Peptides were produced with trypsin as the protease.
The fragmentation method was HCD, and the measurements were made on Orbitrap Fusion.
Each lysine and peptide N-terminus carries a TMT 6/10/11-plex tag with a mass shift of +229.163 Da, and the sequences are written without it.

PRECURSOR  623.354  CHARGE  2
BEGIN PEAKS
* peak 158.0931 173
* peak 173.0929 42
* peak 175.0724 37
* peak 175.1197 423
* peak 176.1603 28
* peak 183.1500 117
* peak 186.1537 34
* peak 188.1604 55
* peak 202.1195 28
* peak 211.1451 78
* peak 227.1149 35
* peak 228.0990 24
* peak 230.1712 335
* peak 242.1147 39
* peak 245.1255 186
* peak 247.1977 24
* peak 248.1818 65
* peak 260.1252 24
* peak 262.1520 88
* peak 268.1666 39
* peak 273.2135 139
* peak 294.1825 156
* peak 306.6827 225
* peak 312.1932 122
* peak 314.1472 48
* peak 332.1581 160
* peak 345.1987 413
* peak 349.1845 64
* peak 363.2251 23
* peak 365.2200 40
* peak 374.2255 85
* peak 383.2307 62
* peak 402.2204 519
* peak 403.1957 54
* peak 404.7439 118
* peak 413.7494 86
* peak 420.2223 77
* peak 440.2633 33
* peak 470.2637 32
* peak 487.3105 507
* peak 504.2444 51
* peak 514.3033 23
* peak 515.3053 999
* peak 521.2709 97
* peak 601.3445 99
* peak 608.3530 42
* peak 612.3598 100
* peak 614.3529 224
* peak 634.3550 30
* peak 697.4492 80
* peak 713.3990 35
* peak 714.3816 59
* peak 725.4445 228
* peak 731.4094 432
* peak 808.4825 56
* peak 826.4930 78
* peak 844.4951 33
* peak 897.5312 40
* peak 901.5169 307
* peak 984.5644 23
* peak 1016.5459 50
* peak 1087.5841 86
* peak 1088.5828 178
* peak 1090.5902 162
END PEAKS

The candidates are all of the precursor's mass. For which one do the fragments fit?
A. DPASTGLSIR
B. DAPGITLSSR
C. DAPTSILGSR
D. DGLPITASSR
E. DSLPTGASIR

Best fit: D

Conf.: high
Peak labels:
y1: 175.1197
y2: 262.1520
y3: 349.1845
y4: 420.2223
y5: 521.2709
y6: 634.3550
y7: 731.4094
y8: 844.4951
y9: 901.5169
b1: 345.1987
b2: 402.2204
b3: 515.3053
b4: 612.3598
b5: 725.4445
b6: 826.4930
b7: 897.5312
b8: 984.5644
y1-17: 158.0931
y2-17: 245.1255
y3-17: 332.1581
y4-17: 403.1957
y5-17: 504.2444
y7-18: 713.3990
y7-17: 714.3816
y8-18^2: 413.7494
b6-18: 808.4825
a2: 374.2255
a3: 487.3105
a5: 697.4492
p-18^2: 614.3529
internal TA: 173.0929
internal SS: 175.0724
internal LP-28: 183.1500
internal LP: 211.1451
internal TAS-18: 242.1147
internal TAS: 260.1252
internal GLP: 268.1666
internal PIT-18: 294.1825
internal PIT: 312.1932
internal PITA: 383.2307
internal PITAS: 470.2637
tag ion: 230.1712